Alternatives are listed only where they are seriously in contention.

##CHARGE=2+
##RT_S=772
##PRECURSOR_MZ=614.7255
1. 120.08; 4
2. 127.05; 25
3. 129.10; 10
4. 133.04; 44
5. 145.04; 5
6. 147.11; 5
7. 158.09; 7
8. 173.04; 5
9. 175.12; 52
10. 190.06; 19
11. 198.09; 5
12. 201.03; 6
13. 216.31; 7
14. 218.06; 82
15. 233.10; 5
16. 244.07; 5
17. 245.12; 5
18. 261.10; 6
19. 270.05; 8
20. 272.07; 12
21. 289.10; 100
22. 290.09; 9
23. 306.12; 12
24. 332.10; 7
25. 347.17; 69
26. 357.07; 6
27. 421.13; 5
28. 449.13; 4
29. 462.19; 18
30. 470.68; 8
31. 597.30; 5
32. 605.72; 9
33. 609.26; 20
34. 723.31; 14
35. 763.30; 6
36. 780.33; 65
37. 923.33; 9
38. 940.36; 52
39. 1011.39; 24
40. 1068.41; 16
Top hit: C(cam)GAC(cam)GNFDGDR
Confidence: 99%
Modified residues: carbamidomethylation on C1 and carbamidomethylation on C4
Theoretical neutral mass: 1227.4397 Da
Mass error: -2.7 ppm
Cleavages seen: 9 of 10
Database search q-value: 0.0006
Protein match: Mucin-2 (Fcgbpl1, E9PVG8)
Species: Mus musculus
Observed mass: 1227.436 Da
Termini: one end was not made by the enzyme
Ions assigned:
ion	m/z
Imm-F	120.08
a1	133.04
y1-NH3	158.09
y1	175.12
a2	190.06
b2	218.06
a3	261.10
b3	289.10
int. C(cam)GN	332.10
y3	347.17
a4	421.13
b4	449.13
y4	462.19
y8++	470.68
p-H2O++	605.72
y5	609.26
y6	723.31
y7-NH3	763.30
y7	780.33
y8-NH3	923.33
y8	940.36
y9	1011.39
y10	1068.41

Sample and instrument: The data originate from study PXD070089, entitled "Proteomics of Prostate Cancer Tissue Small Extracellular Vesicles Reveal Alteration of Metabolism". Taxonomy: Mus musculus. The sample: material: prostate tissue small extracellular vesicles; extract: ultracentrifugation with iodixanol density cushion. The proteins underwent trypsin digestion. Instrument: Q Exactive HF, HCD.